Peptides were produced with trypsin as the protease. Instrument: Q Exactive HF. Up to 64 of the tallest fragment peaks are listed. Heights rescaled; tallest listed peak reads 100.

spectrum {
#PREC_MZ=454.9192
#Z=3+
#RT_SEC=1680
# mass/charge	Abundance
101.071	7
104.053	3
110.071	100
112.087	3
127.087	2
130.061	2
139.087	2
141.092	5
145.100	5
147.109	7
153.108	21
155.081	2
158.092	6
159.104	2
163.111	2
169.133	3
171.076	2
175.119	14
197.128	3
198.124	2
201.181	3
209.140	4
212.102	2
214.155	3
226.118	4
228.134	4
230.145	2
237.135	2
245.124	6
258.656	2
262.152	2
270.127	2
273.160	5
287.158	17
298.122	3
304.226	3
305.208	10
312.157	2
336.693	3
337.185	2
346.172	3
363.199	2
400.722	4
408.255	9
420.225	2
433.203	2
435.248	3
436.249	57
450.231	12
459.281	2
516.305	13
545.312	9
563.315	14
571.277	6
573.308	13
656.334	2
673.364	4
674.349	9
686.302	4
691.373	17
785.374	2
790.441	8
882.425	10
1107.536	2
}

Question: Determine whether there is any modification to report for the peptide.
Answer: Yes, the following: an iTRAQ 8-plex tag on the N-terminus.

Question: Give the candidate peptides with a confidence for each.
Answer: (itraq8)-MHVQLSTSR (99%)

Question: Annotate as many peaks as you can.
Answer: 175.119 y1; 262.152 y2; 363.199 y3; 450.231 y4; 563.315 y5; 691.373 y6; 790.441 y7; 436.249 b1; 573.308 b2; 287.158 b2++; 336.693 b3++; 400.722 b4++; 158.092 y1-NH3; 245.124 y2-NH3; 346.172 y3-NH3; 433.203 y4-NH3; 673.364 y6-H2O; 674.349 y6-NH3; 337.185 y6-H2O++; 408.255 a1; 545.312 a2; 209.140 HV-CO internal; 228.134 VQ internal; 237.135 HV internal; 101.071 imm. Q; 104.053 imm. M; 110.071 imm. H; 112.087 imm. R-NH3

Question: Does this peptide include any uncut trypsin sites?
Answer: Count: 0.

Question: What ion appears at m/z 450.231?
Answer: The m/z 450.231 peak is y4, meaning the last 4 residues (STSR), charge 1+.

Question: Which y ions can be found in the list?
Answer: y1, y2, y3, y4, y5, y6 and y7.

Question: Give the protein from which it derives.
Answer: RNA binding motif protein 4 (RBM4, A0A452FF75), residues 141 to 149 (shared; other genes: 4).